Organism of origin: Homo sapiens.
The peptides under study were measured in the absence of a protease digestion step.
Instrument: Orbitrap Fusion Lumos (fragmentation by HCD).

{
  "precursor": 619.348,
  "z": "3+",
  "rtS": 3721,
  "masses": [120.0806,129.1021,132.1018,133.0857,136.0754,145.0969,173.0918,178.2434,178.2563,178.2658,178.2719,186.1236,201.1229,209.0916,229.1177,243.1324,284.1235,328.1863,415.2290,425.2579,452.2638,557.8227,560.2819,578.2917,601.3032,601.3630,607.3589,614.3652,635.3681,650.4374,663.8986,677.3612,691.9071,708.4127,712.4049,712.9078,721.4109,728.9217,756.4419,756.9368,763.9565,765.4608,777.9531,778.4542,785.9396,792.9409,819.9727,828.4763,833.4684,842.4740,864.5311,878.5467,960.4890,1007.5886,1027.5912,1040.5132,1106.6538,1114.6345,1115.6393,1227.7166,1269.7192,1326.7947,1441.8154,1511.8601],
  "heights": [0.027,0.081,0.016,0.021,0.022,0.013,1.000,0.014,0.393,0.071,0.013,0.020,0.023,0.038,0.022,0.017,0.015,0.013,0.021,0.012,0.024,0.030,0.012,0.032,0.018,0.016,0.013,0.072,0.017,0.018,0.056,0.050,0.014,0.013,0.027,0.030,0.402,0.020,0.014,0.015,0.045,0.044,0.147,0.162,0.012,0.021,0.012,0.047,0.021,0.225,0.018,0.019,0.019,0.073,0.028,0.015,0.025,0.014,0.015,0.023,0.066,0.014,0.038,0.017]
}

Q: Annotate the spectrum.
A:
- 173.0918: b2+ +AT
- 415.2290: b5+ +GGK
- 578.2917: b6+ +Y
- 677.3612: b7+ +V
- 1114.6345: b11+
- 557.8227: b11++
- 1227.7166: b12+ +L
- 614.3652: b12++
- 1326.7947: b13+ +V
- 663.8986: b13++
- 1441.8154: b14+ +D
- 721.4109: b14++
- 777.9531: b15++ +L
- 842.4740: b16++ +E
- 284.1235: y3-H2O+
- 560.2819: b6-H2O+
- 712.4049: b14-H2O++
- 833.4684: b16-H2O++
- 145.0969: a2+
- 186.1236: int GK
- 201.1229: int DL-CO
- 229.1177: int DL
- 243.1324: int LE
- 328.1863: int LVD
- 650.4374: int PRAILV
- 136.0754: Y immonium
- 712.9078: b14-H2O++ iso1
- 778.4542: b15++ iso1
- 1115.6393: b11+ iso1

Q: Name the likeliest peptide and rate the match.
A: ATGGKYVPRAILVDLEPG - 99%

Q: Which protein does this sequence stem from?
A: Tubulin beta chain (TUBB, P07437), residues 54 to 71.